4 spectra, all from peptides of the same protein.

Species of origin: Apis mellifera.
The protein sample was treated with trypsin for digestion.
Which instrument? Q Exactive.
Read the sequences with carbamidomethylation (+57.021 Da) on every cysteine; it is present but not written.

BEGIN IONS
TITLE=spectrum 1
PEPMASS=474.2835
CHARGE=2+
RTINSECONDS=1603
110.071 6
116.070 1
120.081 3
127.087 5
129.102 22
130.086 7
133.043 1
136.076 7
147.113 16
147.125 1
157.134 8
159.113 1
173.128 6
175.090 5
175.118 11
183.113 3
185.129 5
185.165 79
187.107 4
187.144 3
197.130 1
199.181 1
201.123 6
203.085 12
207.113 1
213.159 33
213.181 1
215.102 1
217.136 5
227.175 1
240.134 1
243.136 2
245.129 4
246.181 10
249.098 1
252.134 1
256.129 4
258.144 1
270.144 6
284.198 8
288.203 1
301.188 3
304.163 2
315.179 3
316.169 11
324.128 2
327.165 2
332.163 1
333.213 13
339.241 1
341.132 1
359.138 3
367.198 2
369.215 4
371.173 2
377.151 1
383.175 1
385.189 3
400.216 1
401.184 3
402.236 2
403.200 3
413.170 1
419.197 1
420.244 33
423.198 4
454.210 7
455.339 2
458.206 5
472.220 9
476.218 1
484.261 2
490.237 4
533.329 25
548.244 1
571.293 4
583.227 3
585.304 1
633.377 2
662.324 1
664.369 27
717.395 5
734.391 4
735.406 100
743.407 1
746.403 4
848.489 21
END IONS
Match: VLAMISSVK [99%]
Peaks accounted for:
ion	m/z
y1-H2O	129.102
y1-NH3	130.086
y1	147.113
internal-LA-CO	157.134
internal-SV-CO	159.113
internal-IS-CO	173.128
internal-AM-CO	175.090
internal-IS-H2O	183.113
internal-LA	185.129
a2	185.165
internal-SV	187.107
internal-IS	201.123
internal-AM	203.085
b2	213.159
y2	246.181
b3	284.198
internal-LAM	316.169
internal-MIS	332.163
y3	333.213
y4-H2O	402.236
internal-AMIS	403.200
internal-MISS	419.197
y4	420.244
y5	533.329
y6	664.369
y7-H2O	717.395
y7	735.406
y8	848.489

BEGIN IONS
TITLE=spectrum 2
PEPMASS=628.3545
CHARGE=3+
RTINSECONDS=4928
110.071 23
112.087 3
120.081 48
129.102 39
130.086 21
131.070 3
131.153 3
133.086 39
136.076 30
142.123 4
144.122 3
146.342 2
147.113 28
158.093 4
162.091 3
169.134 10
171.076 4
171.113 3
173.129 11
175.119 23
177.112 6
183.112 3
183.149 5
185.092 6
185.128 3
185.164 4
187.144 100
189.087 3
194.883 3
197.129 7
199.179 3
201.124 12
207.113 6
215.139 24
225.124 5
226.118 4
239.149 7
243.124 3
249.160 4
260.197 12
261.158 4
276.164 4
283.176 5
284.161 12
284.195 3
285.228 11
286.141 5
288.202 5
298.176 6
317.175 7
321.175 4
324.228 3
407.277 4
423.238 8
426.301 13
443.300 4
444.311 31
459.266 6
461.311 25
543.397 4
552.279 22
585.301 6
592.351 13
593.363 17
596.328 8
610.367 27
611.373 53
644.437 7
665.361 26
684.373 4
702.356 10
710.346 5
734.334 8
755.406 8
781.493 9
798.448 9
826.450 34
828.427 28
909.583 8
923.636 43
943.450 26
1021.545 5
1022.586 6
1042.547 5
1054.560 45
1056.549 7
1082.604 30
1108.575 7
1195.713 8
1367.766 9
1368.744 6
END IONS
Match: TLTSLGDLSDVHTGILIK [99%]
Peaks accounted for:
ion	m/z
imm H	110.071
y1-H2O	129.102
y1-NH3	130.086
y1	147.113
y3^2	187.144
b2-H2O	197.129
b2	215.139
y2	260.197
internal-GIL	284.195
internal-LGD	286.141
b3-H2O	298.176
y5	543.397
y6	644.437
y13^2	684.373
y7	781.493
y16-NH3^2	826.450
y10	1082.604
y11	1195.713
y13	1367.766

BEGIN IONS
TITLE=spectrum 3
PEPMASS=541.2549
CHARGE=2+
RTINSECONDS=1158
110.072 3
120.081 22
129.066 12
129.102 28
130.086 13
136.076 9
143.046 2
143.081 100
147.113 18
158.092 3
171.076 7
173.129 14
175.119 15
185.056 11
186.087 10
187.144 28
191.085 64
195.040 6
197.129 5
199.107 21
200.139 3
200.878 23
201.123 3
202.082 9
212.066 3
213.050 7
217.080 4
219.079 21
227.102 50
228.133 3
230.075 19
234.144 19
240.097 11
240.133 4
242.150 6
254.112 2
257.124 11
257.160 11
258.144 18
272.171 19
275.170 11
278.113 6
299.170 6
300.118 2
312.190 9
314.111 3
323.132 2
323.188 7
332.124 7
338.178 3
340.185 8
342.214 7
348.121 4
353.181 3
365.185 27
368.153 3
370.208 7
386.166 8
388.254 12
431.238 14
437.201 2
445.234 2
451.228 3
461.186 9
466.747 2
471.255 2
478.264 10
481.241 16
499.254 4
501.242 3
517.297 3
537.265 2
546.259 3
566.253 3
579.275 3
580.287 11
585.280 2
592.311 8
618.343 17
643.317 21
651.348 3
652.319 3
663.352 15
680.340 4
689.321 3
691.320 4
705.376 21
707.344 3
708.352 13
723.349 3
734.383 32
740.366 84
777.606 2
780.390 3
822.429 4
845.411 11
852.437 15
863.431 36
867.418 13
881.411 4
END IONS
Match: SMEAANIMSK [99%]
Peaks accounted for:
ion	m/z
y1-H2O	129.102
y1-NH3	130.086
y1	147.113
a2	191.085
b2	219.079
y2	234.144
internal-AAN	257.124
internal-ANI	299.170
internal-MEA	332.124
b3	348.121
y3	365.185
internal-AANI	370.208
internal-EAAN	386.166
y4	478.264
y5	592.311
y6	663.352
y7	734.383
y8-H2O	845.411
y8	863.431

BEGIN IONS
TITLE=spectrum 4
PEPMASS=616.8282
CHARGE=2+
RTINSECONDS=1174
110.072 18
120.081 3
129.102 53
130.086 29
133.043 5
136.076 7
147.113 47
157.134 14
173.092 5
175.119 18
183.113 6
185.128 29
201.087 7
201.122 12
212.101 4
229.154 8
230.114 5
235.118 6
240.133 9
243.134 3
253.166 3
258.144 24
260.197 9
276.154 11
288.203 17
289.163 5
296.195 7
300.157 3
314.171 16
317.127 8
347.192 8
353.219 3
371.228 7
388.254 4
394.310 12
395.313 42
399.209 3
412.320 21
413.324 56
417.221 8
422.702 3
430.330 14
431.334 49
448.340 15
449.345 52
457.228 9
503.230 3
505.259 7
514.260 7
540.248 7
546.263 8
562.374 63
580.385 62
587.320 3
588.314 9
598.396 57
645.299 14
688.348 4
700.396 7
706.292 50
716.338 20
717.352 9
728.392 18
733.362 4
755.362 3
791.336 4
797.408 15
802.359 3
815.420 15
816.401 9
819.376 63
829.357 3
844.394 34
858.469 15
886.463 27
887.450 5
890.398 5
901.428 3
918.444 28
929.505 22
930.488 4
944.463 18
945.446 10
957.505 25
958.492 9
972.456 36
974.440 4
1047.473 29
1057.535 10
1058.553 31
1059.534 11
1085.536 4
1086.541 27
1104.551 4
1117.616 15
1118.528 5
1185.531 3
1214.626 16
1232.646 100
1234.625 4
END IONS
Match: DRETIISAAEK [98%]
Peaks accounted for:
ion	m/z
y1-H2O	129.102
y1-NH3	130.086
y1	147.113
y2-H2O	258.144
y2	276.154
y3	347.192
b7-H2O^2	399.209
y5	505.259
a6	700.396
b6	728.392
b7-H2O	797.408
b7	815.420
a8	858.469
b8	886.463
a9	929.505
b9	957.505
b10	1086.541
y10	1117.616
parent	1232.646
Probable co-eluting peptide: LAEVLCEQNR (2+), giving y1 175.119, b2 185.128, y2 289.163, b3 314.171, y3 417.221, y4 546.263, y5 706.292, y6 819.376, y7 918.444, y9 1118.528

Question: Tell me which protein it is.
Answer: Vitellogenin (Vg, Q868N5).